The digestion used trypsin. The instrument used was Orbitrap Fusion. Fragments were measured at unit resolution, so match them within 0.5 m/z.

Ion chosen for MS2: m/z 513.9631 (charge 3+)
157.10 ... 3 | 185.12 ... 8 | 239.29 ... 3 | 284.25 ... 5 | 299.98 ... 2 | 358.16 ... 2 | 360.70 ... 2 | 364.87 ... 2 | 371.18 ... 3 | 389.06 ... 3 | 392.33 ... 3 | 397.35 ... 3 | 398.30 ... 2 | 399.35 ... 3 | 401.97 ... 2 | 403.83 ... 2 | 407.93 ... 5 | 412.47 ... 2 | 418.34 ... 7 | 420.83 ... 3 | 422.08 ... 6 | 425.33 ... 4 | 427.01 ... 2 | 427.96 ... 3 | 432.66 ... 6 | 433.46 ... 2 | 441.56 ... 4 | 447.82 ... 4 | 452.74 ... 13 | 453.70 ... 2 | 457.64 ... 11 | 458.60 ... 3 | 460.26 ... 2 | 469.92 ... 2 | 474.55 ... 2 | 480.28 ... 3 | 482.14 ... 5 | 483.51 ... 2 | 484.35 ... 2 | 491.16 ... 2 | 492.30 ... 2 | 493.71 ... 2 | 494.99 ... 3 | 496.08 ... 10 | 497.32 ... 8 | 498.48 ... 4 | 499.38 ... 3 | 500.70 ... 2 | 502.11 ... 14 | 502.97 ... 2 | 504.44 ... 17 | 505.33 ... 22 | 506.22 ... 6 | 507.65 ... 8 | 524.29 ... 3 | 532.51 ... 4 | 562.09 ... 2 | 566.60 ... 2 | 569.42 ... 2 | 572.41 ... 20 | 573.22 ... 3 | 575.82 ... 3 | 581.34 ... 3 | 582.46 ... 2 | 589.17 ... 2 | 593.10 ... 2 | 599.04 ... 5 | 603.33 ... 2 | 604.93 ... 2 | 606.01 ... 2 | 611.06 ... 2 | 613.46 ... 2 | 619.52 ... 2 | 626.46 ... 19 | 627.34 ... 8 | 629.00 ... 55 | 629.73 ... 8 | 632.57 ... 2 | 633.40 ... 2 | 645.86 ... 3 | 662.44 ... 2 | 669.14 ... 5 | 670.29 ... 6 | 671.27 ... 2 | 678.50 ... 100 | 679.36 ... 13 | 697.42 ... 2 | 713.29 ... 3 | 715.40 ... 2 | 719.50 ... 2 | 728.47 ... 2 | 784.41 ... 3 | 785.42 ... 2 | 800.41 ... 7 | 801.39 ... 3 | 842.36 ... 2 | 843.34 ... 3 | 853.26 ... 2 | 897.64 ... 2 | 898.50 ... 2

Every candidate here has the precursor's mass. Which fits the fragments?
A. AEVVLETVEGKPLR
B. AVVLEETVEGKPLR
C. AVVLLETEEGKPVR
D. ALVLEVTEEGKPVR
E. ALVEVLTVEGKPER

D, i.e. ALVLEVTEEGKPVR. Counting the matched b and y ions gives 4 for A, 2 for B, 6 for C, 12 for D and 8 for E.

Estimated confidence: confident
Assignments: 185.12 -> b2+ | 284.25 -> b3+ | 371.18 -> y3+ | 397.35 -> b4+ | 452.74 -> y12+++ | 572.41 -> y10++ | 629.00 -> y11++ | 678.50 -> y12++